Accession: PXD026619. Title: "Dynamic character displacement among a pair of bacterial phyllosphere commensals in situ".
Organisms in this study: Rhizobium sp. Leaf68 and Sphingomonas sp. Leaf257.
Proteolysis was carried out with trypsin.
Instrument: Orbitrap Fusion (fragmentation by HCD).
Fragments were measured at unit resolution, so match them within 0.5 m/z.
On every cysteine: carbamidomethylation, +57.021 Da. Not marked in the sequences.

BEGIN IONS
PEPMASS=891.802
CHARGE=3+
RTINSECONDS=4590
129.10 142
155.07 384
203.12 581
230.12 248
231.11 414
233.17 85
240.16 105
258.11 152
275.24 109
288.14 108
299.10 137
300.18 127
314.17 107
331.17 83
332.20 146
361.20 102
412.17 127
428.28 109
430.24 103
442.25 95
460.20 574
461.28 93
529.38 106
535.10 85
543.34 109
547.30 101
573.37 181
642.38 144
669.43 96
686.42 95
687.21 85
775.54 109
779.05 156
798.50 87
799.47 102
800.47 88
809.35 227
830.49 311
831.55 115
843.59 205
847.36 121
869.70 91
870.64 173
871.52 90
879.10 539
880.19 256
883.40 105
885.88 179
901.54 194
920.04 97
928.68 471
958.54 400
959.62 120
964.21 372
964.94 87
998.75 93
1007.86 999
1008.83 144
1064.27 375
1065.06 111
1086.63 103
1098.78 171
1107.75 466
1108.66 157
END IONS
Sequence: VMTQSLSAVAEKVDQQGAGSLIGQQK (confidence 99%)
Modified residues: none
Explained intensity: 65%
Bond coverage: 16 of 25
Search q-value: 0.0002
Neutral mass: 2672.384 Da
Peak annotations: [(1007.86, "y20++"), (203.12, "a2+"), (460.20, "b4+ or y4+"), (879.10, "y17++"), (928.68, "y18++"), (1107.75, "y22++ or b22++"), (231.11, "b2+"), (958.54, "y10+"), (1064.27, "y21++"), (964.21, "y19++"), (830.49, "y8+"), (843.59, "y16++"), (901.54, "y9+"), (573.37, "y5+"), (885.88, "prec-H2O+++"), (1098.78, "b22-H2O++ or y22-H2O++"), (779.05, "y15++"), (258.11, "y2-NH3+"), (332.20, "b3+"), (642.38, "b6-H2O+"), (129.10, "y1-H2O+"), (959.62, "y10+ isotope"), (831.55, "y8+ isotope"), (275.24, "y2+"), (314.17, "b3-H2O+"), (1086.63, "y11+"), (547.30, "b5+"), (669.43, "y6-NH3+"), (442.25, "b4-H2O+ or y4-H2O+"), (686.42, "y6+")]